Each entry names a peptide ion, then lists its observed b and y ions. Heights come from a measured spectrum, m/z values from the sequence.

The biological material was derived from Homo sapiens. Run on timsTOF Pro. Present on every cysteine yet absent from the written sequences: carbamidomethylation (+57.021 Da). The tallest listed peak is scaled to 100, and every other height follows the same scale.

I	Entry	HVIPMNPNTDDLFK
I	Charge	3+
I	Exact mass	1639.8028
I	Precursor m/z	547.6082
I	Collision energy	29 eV
> 237.13 54 (b2)
> 294.18 33 (y2)
> 350.22 50 (b3)
> 407.27 86 (y3)
> 447.27 42 (b4)
> 475.23 100 (y8²⁺)
> 522.29 32 (y4)
> 578.31 88 (b5)
> 637.32 41 (y5)
> 692.35 61 (b6)
> 738.37 74 (y6)
> 852.41 13 (y7)
> 949.46 47 (y8)
> 1063.51 28 (y9)

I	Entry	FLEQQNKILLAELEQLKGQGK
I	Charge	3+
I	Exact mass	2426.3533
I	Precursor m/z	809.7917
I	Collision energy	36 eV
> 261.16 47 (b2)
> 332.19 35 (y3)
> 379.73 56 (y7²⁺)
> 389.21 48 (y4)
> 390.20 15 (b3)
> 444.25 34 (y8²⁺)
> 500.79 27 (y9²⁺)
> 501.27 70 (b8²⁺)
> 517.31 100 (y5)
> 518.26 20 (b4)
> 557.82 76 (b9²⁺)
> 565.31 31 (y10²⁺)
> 600.83 31 (y11²⁺)
> 614.36 63 (b10²⁺)
> 630.39 53 (y6)
> 646.32 56 (b5)
> 649.88 34 (b11²⁺)
> 657.37 31 (y12²⁺)
> 713.92 57 (y13²⁺)
> 714.40 46 (b12²⁺)
> 758.45 38 (y7)
> 760.36 61 (b6)
> 887.49 73 (y8)
> 888.46 32 (b7)
> 955.56 39 (y17²⁺)
> 1000.58 37 (y9)
> 1001.54 68 (b8)
> 1019.59 61 (y18²⁺)
> 1020.08 62 (b17²⁺)
> 1048.59 35 (b18²⁺)
> 1084.11 23 (y19²⁺)
> 1112.62 44 (b19²⁺)
> 1114.63 45 (b9)
> 1129.62 30 (y10)
> 1141.13 39 (b20²⁺)
> 1200.66 45 (y11)
> 1227.71 35 (b10)
> 1298.75 17 (b11)
> 1313.74 46 (y12)
> 1426.83 8 (y13)
> 1427.79 29 (b12)
> 1539.91 26 (y14)

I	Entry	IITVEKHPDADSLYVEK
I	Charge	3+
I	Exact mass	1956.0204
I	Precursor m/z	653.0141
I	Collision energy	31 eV
> 538.29 9 (y4)
> 552.81 26 (b10²⁺)
> 568.78 96 (y10²⁺)
> 610.32 60 (b11²⁺)
> 637.31 26 (y11²⁺)
> 651.37 100 (y5)
> 653.84 34 (b12²⁺)
> 701.35 31 (y12²⁺)
> 710.38 41 (b13²⁺)
> 738.40 59 (y6)
> 765.88 50 (y13²⁺)
> 815.41 36 (y14²⁺)
> 821.49 47 (b7)
> 865.93 59 (y15²⁺)
> 922.48 9 (y16²⁺)
> 924.47 78 (y8)
> 1039.49 28 (y9)
> 1136.55 39 (y10)
> 1273.61 25 (y11)

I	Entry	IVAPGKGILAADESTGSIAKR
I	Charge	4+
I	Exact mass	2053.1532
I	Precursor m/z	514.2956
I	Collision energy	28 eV
> 213.16 48 (b2)
> 287.69 37 (y5²⁺)
> 374.25 27 (y3)
> 410.24 68 (y8²⁺)
> 425.28 51 (b9²⁺)
> 438.27 39 (b5)
> 487.34 38 (y4)
> 496.32 26 (b11²⁺)
> 566.37 23 (b6)
> 574.37 51 (y5)
> 623.39 19 (b7)
> 631.39 44 (y6)
> 659.85 100 (y13²⁺)
> 732.44 54 (y7)
> 920.59 53 (b10)
> 948.51 41 (y9)

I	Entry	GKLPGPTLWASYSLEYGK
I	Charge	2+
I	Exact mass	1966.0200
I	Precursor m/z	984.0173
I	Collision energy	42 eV
> 299.21 97 (b3)
> 367.20 100 (y3)
> 609.32 62 (y5)
> 696.36 55 (y6)
> 764.47 23 (b8)
> 1017.49 44 (y9)
> 1203.57 51 (y10)
> 1271.68 76 (b12)
> 1417.70 43 (y12)
> 1471.79 11 (b14)
> 1514.75 33 (y13)
> 1600.84 10 (b15)
> 1668.83 10 (y15)

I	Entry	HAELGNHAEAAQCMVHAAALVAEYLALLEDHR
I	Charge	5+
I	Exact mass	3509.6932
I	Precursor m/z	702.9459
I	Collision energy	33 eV
> 312.18 25 (y2)
> 335.17 61 (y5²⁺)
> 380.18 63 (b7²⁺)
> 415.70 52 (b8²⁺)
> 427.20 35 (y3)
> 451.23 56 (b4)
> 556.25 64 (y4)
> 615.29 64 (b12²⁺)
> 629.82 69 (y10²⁺)
> 669.33 95 (y5)
> 782.42 27 (y6)
> 853.45 52 (y7)
> 966.54 12 (y8)
> 985.44 68 (b19²⁺)
> 1041.98 49 (b20²⁺)
> 1091.52 27 (b21²⁺)
> 1127.04 100 (b22²⁺)
> 1129.60 25 (y9)
> 1191.56 27 (b23²⁺)
> 1273.09 41 (b24²⁺)
> 1329.68 31 (y11)